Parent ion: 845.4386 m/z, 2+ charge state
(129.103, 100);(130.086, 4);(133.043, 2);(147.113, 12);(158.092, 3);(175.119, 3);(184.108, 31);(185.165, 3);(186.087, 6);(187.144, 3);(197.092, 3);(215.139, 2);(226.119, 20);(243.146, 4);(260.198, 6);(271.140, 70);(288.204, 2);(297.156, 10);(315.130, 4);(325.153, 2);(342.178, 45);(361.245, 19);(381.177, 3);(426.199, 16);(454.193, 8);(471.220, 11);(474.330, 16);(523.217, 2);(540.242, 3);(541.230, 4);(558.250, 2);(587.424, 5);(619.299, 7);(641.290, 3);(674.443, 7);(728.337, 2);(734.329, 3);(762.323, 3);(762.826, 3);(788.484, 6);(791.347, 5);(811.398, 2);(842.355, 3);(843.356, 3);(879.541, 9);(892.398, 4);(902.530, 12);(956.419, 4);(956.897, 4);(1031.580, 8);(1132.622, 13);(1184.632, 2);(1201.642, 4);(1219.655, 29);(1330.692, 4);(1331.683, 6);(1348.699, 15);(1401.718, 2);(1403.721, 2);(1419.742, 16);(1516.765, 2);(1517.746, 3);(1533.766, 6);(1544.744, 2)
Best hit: (cam)-VNAESTENNSLLTIK 75%
Observed mass: 1688.863 Da
Peak identities: 129.103 -> a1+, 130.086 -> y1-NH3+, 147.113 -> y1+, 158.092 -> int. NA-CO, 186.087 -> int. NA, 187.144 -> int. LT-CO, 215.139 -> int. LT, 243.146 -> a2+, 260.198 -> y2+, 271.140 -> b2+, 315.130 -> int. NAE, 325.153 -> b3-NH3+, 342.178 -> b3+, 361.245 -> y3+, 454.193 -> b4-NH3+, 471.220 -> b4+, 474.330 -> y4+, 540.242 -> b5-H2O+, 541.230 -> b5-NH3+, 558.250 -> b5+, 641.290 -> b6-H2O+, 674.443 -> y6+, 788.484 -> y7+, 902.530 -> y8+, 1031.580 -> y9+, 1132.622 -> y10+, 1201.642 -> y11-H2O+, 1219.655 -> y11+, 1330.692 -> y12-H2O+, 1348.699 -> y12+, 1401.718 -> y13-H2O+, 1419.742 -> y13+, 1533.766 -> y14+

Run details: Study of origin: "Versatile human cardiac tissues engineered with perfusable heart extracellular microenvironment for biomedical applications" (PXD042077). The sample analysed here came from Sus scrofa domesticus. The sample: material: decellularized heart extracellular matrix hydrogel. For digestion, trypsin was used. The mass spectrometer used was Q Exactive HF, with HCD as the fragmentation method.